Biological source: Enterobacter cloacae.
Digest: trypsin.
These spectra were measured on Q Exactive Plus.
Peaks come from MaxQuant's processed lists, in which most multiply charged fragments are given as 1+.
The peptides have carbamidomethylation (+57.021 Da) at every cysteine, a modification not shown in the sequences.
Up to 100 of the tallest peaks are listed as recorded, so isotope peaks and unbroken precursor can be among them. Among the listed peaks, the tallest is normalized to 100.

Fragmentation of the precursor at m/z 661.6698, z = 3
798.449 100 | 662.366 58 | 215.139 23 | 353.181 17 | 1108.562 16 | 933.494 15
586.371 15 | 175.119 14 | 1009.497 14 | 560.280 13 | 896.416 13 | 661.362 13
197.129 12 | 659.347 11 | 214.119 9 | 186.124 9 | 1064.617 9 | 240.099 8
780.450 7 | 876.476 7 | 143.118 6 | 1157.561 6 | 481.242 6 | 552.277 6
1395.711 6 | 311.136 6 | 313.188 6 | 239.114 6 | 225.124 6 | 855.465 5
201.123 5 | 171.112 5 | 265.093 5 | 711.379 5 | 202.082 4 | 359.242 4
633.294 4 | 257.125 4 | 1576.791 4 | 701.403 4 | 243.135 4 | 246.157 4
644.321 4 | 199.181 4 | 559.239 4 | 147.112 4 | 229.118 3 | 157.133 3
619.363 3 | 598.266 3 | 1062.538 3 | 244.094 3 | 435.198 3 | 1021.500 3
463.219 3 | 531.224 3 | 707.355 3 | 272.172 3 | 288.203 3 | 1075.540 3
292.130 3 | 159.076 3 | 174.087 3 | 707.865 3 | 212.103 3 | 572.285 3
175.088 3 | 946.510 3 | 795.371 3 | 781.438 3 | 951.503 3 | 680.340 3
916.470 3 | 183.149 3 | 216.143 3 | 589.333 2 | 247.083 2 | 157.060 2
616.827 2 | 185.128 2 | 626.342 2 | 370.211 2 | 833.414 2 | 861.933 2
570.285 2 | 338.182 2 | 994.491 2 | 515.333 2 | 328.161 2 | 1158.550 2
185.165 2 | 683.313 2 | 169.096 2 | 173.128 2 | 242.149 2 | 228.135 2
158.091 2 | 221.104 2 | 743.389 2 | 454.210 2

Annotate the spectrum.
175.119 y1, 288.203 y2, 359.242 y3, 515.333 y5, 586.371 y6, 701.403 y7, 798.449 y8, 951.503 y9, 707.355 y13 2+, 243.135 b2, 570.285 b5, 158.091 y1-NH3, 780.450 y8-H2O, 781.438 y8-NH3, 933.494 y9-H2O, 1062.538 y10-H2O, 616.827 y12-H2O 2+, 1395.711 y13-H2O, 861.933 y16-H2O 2+, 225.124 b2-H2O, 353.181 b3-H2O, 481.242 b4-H2O, 552.277 b5-H2O, 633.294 b11-NH3 2+, 215.139 a2, 143.118 GI-CO internal, 157.133 AL-CO internal, 171.112 GI internal, 185.128 AL internal, 228.135 AGV internal, 242.149 IQ internal, 244.094 DAG internal, 257.125 QQ internal, 292.130 AYG internal, 328.161 QQA internal, 370.211 IQQ internal, 463.219 YGIE internal, 216.143 a2 isotope

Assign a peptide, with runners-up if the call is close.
{"EIQQAYGIEH[Oxidation]PDAGVALR": "90%"}

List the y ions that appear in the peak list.
y1, y2, y3, y5, y6, y7, y8, y9 and y13.